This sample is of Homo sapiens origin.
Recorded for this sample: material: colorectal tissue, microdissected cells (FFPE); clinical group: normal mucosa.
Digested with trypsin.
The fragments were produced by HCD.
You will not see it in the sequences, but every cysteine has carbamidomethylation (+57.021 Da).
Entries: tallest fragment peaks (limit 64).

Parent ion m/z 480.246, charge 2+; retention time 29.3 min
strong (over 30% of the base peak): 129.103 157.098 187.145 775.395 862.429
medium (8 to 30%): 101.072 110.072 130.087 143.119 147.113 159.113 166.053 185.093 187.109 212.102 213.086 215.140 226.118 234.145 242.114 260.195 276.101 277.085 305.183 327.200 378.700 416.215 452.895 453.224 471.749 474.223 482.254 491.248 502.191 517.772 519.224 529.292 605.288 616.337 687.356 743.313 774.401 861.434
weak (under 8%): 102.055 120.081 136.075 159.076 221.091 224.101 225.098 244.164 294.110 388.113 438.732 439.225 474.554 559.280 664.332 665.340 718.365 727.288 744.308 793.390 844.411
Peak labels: immonium E at 102.055 | y1-H2O+ at 129.103 | y1-NH3+ at 130.087 | y1+ at 147.113 | a2+ at 157.098 | b2+ at 185.093 | b3-H2O+ at 224.101 | y2+ at 234.145 | b3+ at 242.114 | y3+ at 305.183 | y4-H2O+ at 416.215 | y5-NH3+ at 474.223 | y5+ at 491.248 | y6+ at 605.288 | y8+ at 775.395 | y9-H2O+ at 844.411 | y9+ at 862.429
Best hit: PSGLNGEASK
Match confidence: high, 99%
Modified residues: none; Source protein: CD44 antigen (CD44, P16070); Location: 696-705; Organism: Homo sapiens; Neutral mass: 958.477 Da